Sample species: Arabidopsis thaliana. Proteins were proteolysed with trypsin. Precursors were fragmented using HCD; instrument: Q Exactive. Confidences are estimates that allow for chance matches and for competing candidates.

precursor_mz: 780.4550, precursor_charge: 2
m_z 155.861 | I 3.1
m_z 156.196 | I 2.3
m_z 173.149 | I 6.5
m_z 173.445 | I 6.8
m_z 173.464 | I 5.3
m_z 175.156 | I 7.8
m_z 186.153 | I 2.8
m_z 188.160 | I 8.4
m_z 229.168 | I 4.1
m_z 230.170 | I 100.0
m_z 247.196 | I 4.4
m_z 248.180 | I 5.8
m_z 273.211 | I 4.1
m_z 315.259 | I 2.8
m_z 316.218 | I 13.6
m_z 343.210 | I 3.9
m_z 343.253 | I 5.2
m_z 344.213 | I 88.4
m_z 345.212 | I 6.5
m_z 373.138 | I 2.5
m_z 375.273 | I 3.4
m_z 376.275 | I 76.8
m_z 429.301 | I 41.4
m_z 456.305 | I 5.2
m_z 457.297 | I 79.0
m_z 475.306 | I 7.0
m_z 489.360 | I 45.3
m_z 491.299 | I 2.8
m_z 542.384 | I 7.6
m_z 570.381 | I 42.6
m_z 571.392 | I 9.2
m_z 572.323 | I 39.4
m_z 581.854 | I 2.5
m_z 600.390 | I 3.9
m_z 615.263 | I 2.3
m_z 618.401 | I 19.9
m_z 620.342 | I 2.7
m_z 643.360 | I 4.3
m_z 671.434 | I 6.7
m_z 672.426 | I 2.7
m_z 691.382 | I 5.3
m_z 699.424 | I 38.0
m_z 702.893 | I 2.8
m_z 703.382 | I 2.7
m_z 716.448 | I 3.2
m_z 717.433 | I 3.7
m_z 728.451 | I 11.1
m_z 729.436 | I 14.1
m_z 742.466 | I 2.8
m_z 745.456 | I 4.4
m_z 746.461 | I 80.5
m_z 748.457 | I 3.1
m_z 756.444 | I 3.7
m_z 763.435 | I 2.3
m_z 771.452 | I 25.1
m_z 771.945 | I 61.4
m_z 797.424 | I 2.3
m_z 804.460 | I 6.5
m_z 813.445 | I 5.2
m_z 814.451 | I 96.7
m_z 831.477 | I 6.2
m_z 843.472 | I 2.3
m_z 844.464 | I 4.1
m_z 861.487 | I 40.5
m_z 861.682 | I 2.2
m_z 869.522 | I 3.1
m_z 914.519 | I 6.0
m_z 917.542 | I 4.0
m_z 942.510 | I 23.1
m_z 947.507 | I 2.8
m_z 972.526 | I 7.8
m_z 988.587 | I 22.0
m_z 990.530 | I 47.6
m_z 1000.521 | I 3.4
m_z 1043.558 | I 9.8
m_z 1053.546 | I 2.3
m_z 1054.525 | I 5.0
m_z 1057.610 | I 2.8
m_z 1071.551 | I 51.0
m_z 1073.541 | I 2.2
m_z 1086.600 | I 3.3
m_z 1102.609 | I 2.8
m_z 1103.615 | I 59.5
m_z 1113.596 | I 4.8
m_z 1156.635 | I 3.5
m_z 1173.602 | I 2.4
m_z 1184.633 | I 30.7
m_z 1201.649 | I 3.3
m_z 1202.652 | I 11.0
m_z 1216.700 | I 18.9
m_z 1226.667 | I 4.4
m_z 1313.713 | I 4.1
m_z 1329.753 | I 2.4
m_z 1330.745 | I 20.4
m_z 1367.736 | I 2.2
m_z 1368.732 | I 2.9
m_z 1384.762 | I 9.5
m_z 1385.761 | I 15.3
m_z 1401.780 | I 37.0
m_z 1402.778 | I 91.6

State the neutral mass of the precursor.
It comes to 1558.895 Da, via (m/z − 1.00728) × 2.

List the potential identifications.
[TMT6plex]-NILEDQELK[TMT6plex], 99%

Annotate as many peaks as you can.
whole tag = 230.17, a1 = 316.22, b1 = 344.21, int EDQ = 373.14, y1 = 376.28, a2 = 429.30, b2 = 457.30, y2 = 489.36, a3 = 542.38, b3 = 570.38, y3-H2O = 600.39, y3 = 618.40, b4 = 699.42, y4-H2O = 728.45, y4-NH3 = 729.44, y4 = 746.46, precursor-H2O++ = 771.45, precursor-NH3++ = 771.95, b5-NH3 = 797.42, b5 = 814.45, y5-H2O = 843.47, y5-NH3 = 844.46, y5 = 861.49, a6 = 914.52, b6 = 942.51, y6-H2O = 972.53, y6 = 990.53, a7 = 1043.56, b7-H2O = 1053.55, b7-NH3 = 1054.53, b7 = 1071.55, y7 = 1103.62, a8 = 1156.64, b8 = 1184.63, y8 = 1216.70

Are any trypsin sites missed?
No site was missed.

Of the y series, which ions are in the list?
y1, y2, y3, y4, y5, y6, y7 and y8.